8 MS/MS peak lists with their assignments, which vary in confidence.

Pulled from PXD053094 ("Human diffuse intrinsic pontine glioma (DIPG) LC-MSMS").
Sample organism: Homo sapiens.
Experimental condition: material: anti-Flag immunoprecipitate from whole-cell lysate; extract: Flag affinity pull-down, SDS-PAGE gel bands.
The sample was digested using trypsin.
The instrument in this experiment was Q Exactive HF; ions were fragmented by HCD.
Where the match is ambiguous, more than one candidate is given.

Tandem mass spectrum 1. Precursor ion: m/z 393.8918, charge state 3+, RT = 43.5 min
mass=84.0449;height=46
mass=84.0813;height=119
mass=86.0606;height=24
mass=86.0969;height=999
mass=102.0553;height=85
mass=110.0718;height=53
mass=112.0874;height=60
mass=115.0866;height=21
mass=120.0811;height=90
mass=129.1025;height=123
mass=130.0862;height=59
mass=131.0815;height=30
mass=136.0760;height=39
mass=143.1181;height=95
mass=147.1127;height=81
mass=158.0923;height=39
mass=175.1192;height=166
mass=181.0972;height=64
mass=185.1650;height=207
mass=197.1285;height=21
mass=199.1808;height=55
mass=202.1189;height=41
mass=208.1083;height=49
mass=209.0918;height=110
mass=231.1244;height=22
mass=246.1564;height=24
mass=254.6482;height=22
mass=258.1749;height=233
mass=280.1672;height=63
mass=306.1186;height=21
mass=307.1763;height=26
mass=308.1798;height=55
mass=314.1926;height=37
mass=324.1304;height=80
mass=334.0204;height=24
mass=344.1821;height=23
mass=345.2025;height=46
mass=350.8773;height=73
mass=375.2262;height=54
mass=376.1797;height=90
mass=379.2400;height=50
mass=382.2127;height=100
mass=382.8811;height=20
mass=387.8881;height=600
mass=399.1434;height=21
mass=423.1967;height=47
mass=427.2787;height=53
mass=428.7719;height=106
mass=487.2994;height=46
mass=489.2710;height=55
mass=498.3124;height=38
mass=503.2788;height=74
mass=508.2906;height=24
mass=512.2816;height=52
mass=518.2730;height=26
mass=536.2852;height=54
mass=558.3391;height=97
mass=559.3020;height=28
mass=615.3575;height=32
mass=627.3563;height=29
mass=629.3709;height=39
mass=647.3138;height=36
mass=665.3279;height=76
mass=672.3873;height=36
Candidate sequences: {"[Carbamidomethyl]-EHVIEALRR": 0.65}
Ion assignments:
ion	m/z
imm(E-H2O)	84.0449
imm(L/I)	86.0969
imm(E)	102.0553
imm(H)	110.0718
imm(R-NH3)	112.0874
y(1)-NH3	158.0923
y(1)	175.1192
y(4)²⁺	258.1749
b(2)-H2O	306.1186
y(2)-NH3	314.1926
b(2)	324.1304
y(6)²⁺	379.2400
parent-H2O³⁺	387.8881
b(3)	423.1967
y(3)-NH3	427.2787
y(7)²⁺	428.7719
y(4)-NH3	498.3124
b(8)²⁺	503.2788
a(4)	508.2906
b(4)-H2O	518.2730
b(4)	536.2852
y(5)-NH3	627.3563
b(5)-H2O	647.3138
b(5)	665.3279

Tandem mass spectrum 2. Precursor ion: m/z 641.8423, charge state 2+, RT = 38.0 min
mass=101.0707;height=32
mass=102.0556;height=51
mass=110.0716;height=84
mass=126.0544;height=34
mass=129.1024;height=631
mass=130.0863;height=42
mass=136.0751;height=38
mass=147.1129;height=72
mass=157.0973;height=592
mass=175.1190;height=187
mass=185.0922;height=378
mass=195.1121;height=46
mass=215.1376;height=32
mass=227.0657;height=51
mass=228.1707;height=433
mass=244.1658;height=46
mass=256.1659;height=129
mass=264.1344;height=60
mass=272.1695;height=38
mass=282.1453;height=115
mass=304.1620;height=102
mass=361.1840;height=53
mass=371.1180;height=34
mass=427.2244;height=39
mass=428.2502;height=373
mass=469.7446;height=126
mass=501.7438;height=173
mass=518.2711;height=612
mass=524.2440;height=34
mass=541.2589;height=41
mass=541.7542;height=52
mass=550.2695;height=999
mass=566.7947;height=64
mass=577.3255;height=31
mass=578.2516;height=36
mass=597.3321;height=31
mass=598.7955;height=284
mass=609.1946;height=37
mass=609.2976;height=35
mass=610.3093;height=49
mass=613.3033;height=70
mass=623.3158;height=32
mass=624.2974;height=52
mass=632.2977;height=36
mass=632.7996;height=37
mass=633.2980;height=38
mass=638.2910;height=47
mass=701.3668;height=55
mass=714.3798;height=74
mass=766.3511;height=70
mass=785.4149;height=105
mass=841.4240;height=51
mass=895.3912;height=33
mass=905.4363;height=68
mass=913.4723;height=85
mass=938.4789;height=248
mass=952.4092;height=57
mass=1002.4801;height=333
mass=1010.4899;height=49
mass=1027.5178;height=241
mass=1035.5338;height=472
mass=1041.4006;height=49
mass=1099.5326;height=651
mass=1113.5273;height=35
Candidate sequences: {"[Carbamidomethyl]-VVNGAAASQPPSK": 0.90}
Modified residues: carbamidomethylation on the N-terminus
Calculated monoisotopic mass: 1281.6677 Da
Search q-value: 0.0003
Source protein: Splicing factor 3B subunit 1 (SF3B1, O75533)
Ion assignments:
ion	m/z
imm(Q)	101.0707
a(1)	129.1024
y(1)-NH3	130.0863
y(1)	147.1129
b(1)	157.0973
a(2)	228.1707
b(2)	256.1659
int PPS-H2O	264.1344
int PPS	282.1453
y(4)	428.2502
b(7)-NH3	623.3158
y(7)	714.3798
y(8)	785.4149
y(10)	913.4723
y(11)-NH3	1010.4899
y(11)	1027.5178

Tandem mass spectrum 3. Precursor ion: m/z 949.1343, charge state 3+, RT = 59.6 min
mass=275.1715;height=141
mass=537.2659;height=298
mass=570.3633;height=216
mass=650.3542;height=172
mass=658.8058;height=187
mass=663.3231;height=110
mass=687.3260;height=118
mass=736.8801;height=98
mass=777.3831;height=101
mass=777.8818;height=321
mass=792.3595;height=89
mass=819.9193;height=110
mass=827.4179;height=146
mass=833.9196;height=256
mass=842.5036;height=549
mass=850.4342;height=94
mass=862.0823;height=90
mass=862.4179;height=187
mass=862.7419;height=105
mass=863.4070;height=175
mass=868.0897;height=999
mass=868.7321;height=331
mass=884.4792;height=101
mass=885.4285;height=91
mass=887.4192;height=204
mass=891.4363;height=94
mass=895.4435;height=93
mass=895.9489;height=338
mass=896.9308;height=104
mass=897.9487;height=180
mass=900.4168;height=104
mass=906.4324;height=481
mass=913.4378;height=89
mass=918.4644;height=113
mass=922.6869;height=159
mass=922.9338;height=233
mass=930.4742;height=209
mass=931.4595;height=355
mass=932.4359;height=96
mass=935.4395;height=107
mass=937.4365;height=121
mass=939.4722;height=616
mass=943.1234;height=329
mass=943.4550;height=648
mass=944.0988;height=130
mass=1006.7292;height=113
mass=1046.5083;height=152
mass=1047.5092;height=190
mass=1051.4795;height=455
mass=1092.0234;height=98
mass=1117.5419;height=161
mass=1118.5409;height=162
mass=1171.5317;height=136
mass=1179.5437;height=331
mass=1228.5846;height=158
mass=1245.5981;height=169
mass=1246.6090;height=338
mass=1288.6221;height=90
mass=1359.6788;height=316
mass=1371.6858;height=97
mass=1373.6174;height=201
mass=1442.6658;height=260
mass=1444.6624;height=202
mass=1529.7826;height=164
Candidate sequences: {"KNN[Deamidated]RQPYAVSELAGHQTSAESWGTGR": 0.40, "KN[Deamidated]NRQPYAVSELAGHQTSAESWGTGR": 0.40, "KNNRQ[Deamidated]PYAVSELAGHQTSAESWGTGR": 0.05}
Source protein: Large ribosomal subunit protein uL4 (RPL4, P36578)
Ion assignments under the best match:
ion	m/z
y(12)²⁺	658.8058
y(6)	663.3231
y(13)²⁺	687.3260
b(13)²⁺	736.8801
y(7)	792.3595
b(15)²⁺	833.9196
y(8)	863.4070
b(7)-NH3	885.4285
y(17)²⁺	887.4192
b(16)²⁺	897.9487
y(25)³⁺	906.4324
y(9)-H2O	932.4359
b(17)-H2O²⁺	939.4722
parent-H2O³⁺	943.1234
parent-NH3³⁺	943.4550
y(10)	1051.4795
b(20)²⁺	1092.0234
y(11)	1179.5437
b(22)²⁺	1228.5846
b(11)	1288.6221
y(13)	1373.6174
y(14)	1444.6624
b(14)	1529.7826

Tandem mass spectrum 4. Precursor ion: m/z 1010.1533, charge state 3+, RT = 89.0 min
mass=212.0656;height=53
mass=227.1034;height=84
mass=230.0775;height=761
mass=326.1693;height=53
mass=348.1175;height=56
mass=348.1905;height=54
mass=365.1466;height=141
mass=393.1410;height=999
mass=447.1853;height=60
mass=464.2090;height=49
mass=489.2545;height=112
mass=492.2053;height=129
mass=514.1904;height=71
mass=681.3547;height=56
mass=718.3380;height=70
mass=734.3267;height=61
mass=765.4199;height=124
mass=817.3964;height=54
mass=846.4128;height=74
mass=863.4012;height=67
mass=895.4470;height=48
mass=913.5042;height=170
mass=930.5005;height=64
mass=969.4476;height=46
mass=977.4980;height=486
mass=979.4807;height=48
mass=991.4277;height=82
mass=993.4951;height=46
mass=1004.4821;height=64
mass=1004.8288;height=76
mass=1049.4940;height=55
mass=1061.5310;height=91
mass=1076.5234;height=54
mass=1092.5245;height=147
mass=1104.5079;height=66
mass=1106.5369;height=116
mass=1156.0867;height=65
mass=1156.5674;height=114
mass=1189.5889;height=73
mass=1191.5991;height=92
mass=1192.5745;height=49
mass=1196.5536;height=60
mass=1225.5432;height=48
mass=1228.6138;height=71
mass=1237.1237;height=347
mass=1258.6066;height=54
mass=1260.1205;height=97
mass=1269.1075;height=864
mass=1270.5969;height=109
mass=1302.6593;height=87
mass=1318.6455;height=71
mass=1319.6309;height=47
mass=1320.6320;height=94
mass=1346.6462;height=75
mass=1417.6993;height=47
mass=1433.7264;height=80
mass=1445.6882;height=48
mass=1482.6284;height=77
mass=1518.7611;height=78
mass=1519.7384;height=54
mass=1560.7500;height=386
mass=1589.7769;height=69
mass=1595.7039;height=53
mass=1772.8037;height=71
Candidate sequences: {"DNYVPEVSALDQEIIEVDPDTKEM[Oxidation]LK with a sodium ion in place of a proton (+21.982 Da); the site is not settled": 0.90}
Source protein: Small ribosomal subunit protein eS17 (RPS17, P08708)
Ion assignments:
ion	m/z
b(2)-H2O	212.0656
int PE	227.1034
b(2)	230.0775
int VPE	326.1693
a(3)	365.1466
b(3)	393.1410
y(8)²⁺	489.2545
b(4)	492.2053
y(6)	765.4199
y(7)-NH3	863.4012
y(8)-CH4SO	913.5042
y(8)	977.4980
parent-NH3³⁺	1004.4821
y(9)	1092.5245
y(19)²⁺	1106.5369
y(20)²⁺	1156.0867
y(10)	1191.5991
b(11)	1225.5432
y(22)-CH4SO²⁺	1237.1237
y(22)-H2O²⁺	1260.1205
y(22)²⁺	1269.1075
y(23)²⁺	1318.6455
y(11)	1320.6320
y(12)	1433.7264
b(13)	1482.6284
b(14)	1595.7039

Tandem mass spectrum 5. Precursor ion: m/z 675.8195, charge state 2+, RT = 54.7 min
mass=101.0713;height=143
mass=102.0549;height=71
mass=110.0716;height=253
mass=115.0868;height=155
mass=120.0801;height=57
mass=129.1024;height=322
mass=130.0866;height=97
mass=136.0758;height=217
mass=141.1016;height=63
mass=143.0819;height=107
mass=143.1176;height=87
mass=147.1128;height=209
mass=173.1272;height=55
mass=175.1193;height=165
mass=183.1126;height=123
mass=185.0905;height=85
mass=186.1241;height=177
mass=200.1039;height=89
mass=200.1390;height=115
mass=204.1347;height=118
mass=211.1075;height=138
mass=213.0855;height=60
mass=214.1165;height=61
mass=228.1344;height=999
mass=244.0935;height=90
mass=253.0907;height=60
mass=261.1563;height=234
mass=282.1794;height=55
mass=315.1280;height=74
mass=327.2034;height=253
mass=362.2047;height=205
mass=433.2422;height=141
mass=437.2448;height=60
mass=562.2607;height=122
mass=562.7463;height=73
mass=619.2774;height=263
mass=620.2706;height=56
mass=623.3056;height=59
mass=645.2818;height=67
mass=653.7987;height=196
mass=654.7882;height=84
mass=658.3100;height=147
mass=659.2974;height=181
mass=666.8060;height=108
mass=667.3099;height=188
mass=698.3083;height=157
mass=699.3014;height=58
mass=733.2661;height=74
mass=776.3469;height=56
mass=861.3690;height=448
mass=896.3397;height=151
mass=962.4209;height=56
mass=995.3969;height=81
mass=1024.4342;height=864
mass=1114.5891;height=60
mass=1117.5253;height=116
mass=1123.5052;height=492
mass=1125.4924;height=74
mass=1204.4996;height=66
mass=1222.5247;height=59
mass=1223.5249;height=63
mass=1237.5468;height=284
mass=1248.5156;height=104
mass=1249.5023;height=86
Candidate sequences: {"INVYYNEATGGK + a sodium ion in place of a proton (+21.982 Da) (site open)": 0.90}
Source protein: Tubulin beta-4B chain (TUBB4B, P68371)
Ion assignments:
ion	m/z
y(1)-H2O	129.1024
y(1)-NH3	130.0866
imm(Y)	136.0758
y(1)	147.1128
y(2)-H2O	186.1241
a(2)	200.1390
y(2)	204.1347
b(2)-NH3	211.1075
b(2)	228.1344
y(3)	261.1563
b(3)	327.2034
y(4)	362.2047
y(5)	433.2422
y(10)²⁺	562.2607
y(11)²⁺	619.2774
parent-NH3²⁺	667.3099
y(7)	698.3083
y(8)	861.3690
y(9)	1024.4342
y(10)	1123.5052
y(11)	1237.5468

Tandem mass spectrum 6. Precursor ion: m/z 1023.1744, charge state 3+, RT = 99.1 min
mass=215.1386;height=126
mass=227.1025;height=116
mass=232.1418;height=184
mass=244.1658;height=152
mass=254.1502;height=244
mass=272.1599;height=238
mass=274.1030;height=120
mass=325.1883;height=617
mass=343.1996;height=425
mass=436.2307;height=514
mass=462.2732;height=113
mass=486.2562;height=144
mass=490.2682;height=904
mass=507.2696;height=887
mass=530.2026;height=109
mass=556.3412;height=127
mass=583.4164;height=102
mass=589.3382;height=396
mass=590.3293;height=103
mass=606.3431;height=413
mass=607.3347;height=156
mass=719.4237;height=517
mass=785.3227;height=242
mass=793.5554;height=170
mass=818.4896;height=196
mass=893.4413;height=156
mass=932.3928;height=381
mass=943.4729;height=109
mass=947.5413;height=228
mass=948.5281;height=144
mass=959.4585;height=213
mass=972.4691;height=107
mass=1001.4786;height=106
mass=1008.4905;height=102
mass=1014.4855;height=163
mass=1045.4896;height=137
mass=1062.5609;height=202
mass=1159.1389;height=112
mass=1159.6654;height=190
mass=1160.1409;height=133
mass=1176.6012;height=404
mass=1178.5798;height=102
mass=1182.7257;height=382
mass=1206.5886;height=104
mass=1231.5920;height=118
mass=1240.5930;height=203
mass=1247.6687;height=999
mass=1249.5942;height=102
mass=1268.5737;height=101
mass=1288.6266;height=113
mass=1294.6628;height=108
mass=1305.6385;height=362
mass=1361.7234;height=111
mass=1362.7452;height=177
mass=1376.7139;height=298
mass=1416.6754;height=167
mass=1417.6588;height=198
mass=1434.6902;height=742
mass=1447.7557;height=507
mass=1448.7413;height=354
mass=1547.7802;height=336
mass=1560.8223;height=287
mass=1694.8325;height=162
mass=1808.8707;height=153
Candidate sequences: {"[Carbamidomethyl]-ITAFVPNDGC[Propionamide]LNFIEENDEVLVAGFGR": 0.75}
Ion assignments:
ion	m/z
y(2)	232.1418
a(2)	244.1658
b(2)-H2O	254.1502
b(2)	272.1599
b(3)-H2O	325.1883
b(3)	343.1996
y(4)	436.2307
a(4)	462.2732
b(4)	490.2682
y(5)	507.2696
b(5)	589.3382
y(6)	606.3431
y(7)	719.4237
y(8)	818.4896
y(9)	947.5413
b(9)	972.4691
y(10)	1062.5609
y(11)	1176.6012
y(22)-NH3²⁺	1231.5920
y(12)-NH3	1288.6266
y(12)	1305.6385
y(13)-H2O	1416.6754
y(13)-NH3	1417.6588
y(13)	1434.6902
y(14)	1547.7802
y(15)	1694.8325
y(16)	1808.8707

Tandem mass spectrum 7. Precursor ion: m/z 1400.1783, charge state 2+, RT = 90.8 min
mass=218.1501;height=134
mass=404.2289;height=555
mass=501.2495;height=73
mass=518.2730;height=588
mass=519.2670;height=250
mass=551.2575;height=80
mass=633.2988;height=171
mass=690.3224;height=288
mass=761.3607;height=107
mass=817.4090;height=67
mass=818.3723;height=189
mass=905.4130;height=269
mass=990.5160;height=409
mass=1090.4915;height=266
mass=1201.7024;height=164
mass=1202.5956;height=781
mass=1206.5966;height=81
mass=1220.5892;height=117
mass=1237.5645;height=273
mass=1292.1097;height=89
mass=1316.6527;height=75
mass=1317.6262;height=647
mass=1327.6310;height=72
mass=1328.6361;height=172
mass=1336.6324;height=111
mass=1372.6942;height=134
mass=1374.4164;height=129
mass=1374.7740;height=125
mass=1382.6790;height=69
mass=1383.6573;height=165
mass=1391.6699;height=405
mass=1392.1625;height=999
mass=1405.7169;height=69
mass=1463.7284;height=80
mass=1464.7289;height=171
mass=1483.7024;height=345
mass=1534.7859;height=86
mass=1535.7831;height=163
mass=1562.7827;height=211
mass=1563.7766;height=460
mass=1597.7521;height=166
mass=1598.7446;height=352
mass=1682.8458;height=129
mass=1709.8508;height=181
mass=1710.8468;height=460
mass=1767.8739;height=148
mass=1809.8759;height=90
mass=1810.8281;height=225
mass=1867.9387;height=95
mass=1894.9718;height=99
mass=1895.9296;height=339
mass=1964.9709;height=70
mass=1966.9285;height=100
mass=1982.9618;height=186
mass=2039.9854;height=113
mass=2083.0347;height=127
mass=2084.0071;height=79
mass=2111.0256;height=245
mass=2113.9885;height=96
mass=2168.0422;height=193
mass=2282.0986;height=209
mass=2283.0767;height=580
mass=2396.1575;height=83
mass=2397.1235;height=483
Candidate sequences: {"SGPFGQIFRPDNFVFGQSGAGN[Deamidated]NWAK": 0.95}
Modified residues: deamidation on N22
Calculated monoisotopic mass: 2798.3201 Da
Ion assignments:
ion	m/z
y(2)	218.1501
y(3)	404.2289
y(4)-NH3	501.2495
y(4)	518.2730
y(5)	633.2988
y(6)	690.3224
y(7)	761.3607
y(8)	818.3723
y(9)	905.4130
b(9)	990.5160
y(11)	1090.4915
b(11)	1202.5956
y(12)	1237.5645
b(12)	1316.6527
y(13)	1336.6324
parent-NH3²⁺	1391.6699
parent-NH3²⁺+i	1392.1625
b(13)	1463.7284
y(14)	1483.7024
a(14)	1534.7859
b(14)	1562.7827
y(15)	1597.7521
b(15)	1709.8508
b(22)	2282.0986

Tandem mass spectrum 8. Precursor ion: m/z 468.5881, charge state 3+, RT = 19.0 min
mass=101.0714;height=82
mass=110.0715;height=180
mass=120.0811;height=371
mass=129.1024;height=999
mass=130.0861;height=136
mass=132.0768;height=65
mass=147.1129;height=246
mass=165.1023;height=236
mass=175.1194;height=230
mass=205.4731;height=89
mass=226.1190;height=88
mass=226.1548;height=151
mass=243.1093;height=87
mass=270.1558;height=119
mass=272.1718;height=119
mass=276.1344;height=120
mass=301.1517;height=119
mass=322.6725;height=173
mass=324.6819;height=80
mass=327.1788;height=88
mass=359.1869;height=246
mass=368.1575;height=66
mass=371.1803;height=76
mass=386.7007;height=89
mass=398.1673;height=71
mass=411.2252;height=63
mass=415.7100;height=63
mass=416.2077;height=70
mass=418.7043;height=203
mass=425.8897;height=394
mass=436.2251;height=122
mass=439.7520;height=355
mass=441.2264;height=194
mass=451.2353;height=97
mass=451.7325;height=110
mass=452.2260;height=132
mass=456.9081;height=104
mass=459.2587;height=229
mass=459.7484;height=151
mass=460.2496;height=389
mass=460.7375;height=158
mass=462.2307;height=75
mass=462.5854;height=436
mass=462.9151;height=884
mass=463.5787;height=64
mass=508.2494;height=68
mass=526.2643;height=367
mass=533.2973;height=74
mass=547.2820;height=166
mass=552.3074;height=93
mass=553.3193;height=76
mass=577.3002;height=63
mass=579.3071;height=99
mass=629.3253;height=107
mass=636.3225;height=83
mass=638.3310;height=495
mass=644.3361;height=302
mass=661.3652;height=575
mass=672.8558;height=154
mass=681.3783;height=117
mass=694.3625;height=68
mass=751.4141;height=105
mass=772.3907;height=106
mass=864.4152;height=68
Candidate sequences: {"RRPENPKPQD[Dehydrated]GK": 0.40}
Ion assignments:
ion	m/z
imm(Q)	101.0714
y(1)-H2O	129.1024
y(1)-NH3	130.0861
y(1)	147.1129
b(4)²⁺	270.1558
y(3)	301.1517
b(5)²⁺	327.1788
b(7)²⁺	439.7520
parent-H2O³⁺	462.5854
parent-NH3³⁺	462.9151
y(5)-H2O	508.2494
y(5)	526.2643
b(9)²⁺	552.3074
b(11)²⁺	629.3253
b(5)-NH3	636.3225
y(7)	751.4141